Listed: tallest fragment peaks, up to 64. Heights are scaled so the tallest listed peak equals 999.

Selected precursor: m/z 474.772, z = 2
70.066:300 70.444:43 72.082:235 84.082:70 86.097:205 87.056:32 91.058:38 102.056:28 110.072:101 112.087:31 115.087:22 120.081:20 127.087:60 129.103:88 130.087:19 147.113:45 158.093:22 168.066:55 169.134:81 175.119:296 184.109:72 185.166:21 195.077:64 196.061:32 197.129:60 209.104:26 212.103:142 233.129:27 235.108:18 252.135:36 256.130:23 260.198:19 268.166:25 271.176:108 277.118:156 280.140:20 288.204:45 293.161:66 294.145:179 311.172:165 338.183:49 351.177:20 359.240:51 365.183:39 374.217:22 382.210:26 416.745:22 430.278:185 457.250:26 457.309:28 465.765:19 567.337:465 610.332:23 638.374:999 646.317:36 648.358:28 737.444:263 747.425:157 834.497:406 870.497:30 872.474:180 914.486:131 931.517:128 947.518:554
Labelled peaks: 70.066 [immonium P], 72.082 [immonium V], 86.097 [immonium L/I], 87.056 [a1+], 110.072 [immonium H], 112.087 [immonium R-NH3], 158.093 [y1-NH3+], 169.134 [PV-CO internal], 175.119 [y1+], 184.109 [a2+], 195.077 [b2-NH3+], 197.129 [PV internal], 209.104 [AH internal], 212.103 [b2+], 268.166 [PVA internal], 271.176 [y2-NH3+], 280.140 [AHA internal], 288.204 [y2+], 293.161 [b3-H2O+], 294.145 [b3-NH3+], 311.172 [b3+], 351.177 [AHAA internal], 359.240 [y3+], 365.183 [b4-NH3+], 382.210 [b4+], 430.278 [y4+], 465.765 [precursor-H2O++], 567.337 [y5+], 638.374 [y6+], 737.444 [y7+], 834.497 [y8+]
Sequence: NPVAHAAIR (confidence 99%)
Formula: C41H69N15O11
Theoretical neutral mass: 947.5301 Da
Neutral mass: 947.529 Da
Residues the ladder does not order: none

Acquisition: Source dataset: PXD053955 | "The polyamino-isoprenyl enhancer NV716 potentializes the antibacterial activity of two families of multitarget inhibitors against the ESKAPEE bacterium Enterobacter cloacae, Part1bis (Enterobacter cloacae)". Sample: Enterobacter cloacae. Conditions of this sample: strain: ATCC 23355; material: cell lysate; extract: streptavidin enrichment of click-labelled proteins. Protease used: trypsin. The experiment used Q Exactive Plus as its mass spectrometer. Multiply charged fragments may be listed at their singly charged m/z, since the data were charge-deconvoluted.